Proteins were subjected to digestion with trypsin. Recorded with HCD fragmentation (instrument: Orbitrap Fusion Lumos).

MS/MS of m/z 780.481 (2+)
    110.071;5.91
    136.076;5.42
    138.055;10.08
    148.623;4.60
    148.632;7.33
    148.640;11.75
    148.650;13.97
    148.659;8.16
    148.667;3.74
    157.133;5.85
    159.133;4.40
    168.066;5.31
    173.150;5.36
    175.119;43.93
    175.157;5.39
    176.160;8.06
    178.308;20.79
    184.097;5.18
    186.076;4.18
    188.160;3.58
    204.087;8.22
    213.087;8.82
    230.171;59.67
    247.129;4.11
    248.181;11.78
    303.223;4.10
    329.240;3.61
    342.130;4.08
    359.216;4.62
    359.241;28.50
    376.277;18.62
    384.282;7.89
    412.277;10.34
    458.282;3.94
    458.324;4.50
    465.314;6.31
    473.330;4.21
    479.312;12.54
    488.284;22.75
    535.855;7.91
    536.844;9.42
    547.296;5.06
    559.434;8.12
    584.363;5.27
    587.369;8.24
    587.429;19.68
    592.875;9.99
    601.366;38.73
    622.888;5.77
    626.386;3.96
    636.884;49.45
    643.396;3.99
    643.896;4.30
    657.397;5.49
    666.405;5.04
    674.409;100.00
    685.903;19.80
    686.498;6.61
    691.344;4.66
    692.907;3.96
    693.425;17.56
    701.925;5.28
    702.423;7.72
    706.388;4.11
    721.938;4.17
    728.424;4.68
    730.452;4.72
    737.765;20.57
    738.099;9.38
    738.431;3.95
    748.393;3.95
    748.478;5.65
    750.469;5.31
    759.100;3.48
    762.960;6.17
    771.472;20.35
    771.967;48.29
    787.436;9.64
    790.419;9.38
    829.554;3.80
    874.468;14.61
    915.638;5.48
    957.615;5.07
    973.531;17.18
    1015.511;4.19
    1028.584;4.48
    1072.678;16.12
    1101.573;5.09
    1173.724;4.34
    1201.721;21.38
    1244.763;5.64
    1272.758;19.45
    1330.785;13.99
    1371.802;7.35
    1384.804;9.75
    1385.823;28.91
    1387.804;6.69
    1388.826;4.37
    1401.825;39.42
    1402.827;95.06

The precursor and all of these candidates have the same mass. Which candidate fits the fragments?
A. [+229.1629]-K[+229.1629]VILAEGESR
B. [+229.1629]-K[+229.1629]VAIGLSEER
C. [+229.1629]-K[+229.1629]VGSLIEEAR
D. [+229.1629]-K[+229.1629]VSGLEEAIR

Answer: D
Matches among the b and y ions: 7 for A, 7 for B, 7 for C and 15 for D.

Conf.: 99%
Fragment annotation: 230.171 (tag ion), 636.884 (b8 2+), 771.967 (precursor-NH3 2+), 175.119 (y1), 601.366 (b7 2+), 359.241 (y3), 488.284 (y4), 1201.721 (b7), 771.472 (precursor-H2O 2+), 587.429 (b1), 1272.758 (b8), 693.425 (b9 2+), 973.531 (y9), 1072.678 (b6), 874.468 (y8), 787.436 (y7), 536.844 (b6 2+), 559.434 (a1), 686.498 (b2), 1244.763 (a8), 1173.724 (a7)